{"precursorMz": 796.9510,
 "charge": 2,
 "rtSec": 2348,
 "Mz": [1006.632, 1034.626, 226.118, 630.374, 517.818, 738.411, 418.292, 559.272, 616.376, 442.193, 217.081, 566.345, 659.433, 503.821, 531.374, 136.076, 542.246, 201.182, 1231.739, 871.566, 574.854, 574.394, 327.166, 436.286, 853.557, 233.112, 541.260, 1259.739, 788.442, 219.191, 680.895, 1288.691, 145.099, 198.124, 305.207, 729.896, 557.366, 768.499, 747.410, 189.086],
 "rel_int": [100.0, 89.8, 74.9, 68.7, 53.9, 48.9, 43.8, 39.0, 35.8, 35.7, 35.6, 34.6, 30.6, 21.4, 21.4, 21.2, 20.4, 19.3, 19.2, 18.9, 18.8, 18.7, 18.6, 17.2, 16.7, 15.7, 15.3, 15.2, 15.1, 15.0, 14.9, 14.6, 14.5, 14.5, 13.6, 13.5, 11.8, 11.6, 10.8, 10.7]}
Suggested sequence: [+304.2054]-LRPLSYPQTDV
P(correct): 99%
Calculated monoisotopic mass: 1591.8877 Da; Precursor error: -0.1 ppm; Explained intensity: 80%; Cleavages seen: 8 of 10; Neutral mass: 1591.887 Da
Fragment annotation:
136.076 immonium Y
189.086 TD-CO internal
198.124 PQ-CO internal
217.081 TD internal
226.118 PQ internal
233.112 y(2)
327.166 PQT internal
418.292 b(1)
436.286 b(5)^2
442.193 PQTD internal
517.818 b(6)^2
541.260 y(5)-H2O
542.246 y(5)-NH3
557.366 b(2)-NH3
559.272 y(5)
566.345 b(7)^2
574.394 b(2)
630.374 b(8)^2
680.895 b(9)^2
729.896 b(10)-NH3^2
738.411 b(10)^2
788.442 precursor-NH3^2
853.557 b(5)-H2O
871.566 b(5)
1006.632 a(6)
1034.626 b(6)
1231.739 a(8)
1259.739 b(8)

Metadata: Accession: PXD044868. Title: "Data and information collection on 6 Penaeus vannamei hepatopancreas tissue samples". The sample material stems from Penaeus vannamei. Experimental condition: material: hepatopancreas; treatment: white spot syndrome virus infection; time: 12 h post infection. The peptides come from proteins digested with trypsin. Recorded on Q Exactive HF.